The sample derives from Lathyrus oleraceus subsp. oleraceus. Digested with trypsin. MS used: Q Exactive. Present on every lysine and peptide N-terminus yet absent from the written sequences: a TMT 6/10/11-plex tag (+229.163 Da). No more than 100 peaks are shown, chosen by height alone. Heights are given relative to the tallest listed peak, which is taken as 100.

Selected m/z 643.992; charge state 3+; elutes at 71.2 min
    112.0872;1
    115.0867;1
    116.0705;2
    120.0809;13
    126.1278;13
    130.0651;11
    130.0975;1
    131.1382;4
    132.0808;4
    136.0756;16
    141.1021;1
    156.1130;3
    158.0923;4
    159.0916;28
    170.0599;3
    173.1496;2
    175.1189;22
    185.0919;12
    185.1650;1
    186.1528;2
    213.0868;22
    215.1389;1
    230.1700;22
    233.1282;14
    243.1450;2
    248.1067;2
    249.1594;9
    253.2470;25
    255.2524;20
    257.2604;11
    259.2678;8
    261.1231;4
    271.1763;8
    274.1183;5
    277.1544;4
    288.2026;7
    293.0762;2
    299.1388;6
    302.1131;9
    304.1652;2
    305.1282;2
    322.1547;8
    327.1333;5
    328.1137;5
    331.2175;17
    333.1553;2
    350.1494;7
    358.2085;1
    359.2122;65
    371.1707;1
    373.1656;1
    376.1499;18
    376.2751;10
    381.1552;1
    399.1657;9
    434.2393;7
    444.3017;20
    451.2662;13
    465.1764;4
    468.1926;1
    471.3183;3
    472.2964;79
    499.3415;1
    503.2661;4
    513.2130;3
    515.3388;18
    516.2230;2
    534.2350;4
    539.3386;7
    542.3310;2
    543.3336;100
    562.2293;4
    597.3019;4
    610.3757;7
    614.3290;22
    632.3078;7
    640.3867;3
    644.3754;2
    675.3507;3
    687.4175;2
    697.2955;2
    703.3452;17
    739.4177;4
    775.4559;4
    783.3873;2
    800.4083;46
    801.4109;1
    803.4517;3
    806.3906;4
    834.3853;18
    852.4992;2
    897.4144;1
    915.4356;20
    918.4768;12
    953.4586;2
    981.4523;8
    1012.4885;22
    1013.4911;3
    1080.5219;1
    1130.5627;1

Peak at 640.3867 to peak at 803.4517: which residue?
The residue mass of tyrosine (Y) is 163.0633, which matches the gap of 163.0650.

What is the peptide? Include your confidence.
#1 ELAPYDPDWYYIR 0.99

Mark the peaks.
b3: 543.3336
b2: 472.2964
b1: 359.2122
y5: 800.4083
immonium W: 159.0916
y4: 614.3290
intact tag: 230.1700
y1: 175.1189
y7: 1012.4885
int(DP): 213.0868
y6: 915.4356
a2: 444.3017
a3: 515.3388
int(PYD): 376.1499
a1: 331.2175
immonium Y: 136.0756
int(PY-CO): 233.1282
y3: 451.2662
reporter ion: 126.1278
b6: 918.4768
int(DP-CO): 185.0919
int(PDW): 399.1657
int(DW): 302.1131
int(YI-CO): 249.1594
y2-NH3: 271.1763
int(WY-CO): 322.1547
y3-NH3: 434.2393
int(WY): 350.1494
y2: 288.2026
int(YY-CO): 299.1388
int(YY): 327.1333
int(DW-CO): 274.1183
int(DPD): 328.1137
a5: 775.4559
int(DWY): 465.1764
int(PY): 261.1231
reporter ion: 131.1382
y1-NH3: 158.0923
int(PDWY): 562.2293
y4-NH3: 597.3019
int(YI): 277.1544
int(WYY): 513.2130
b5: 803.4517
b4: 640.3867
y7 isotope: 1013.4911
y5-NH3: 783.3873
y5 isotope: 801.4109
b8: 1130.5627
immonium R-NH3: 112.0872

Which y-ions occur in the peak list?
y1, y2, y3, y4, y5, y6 and y7.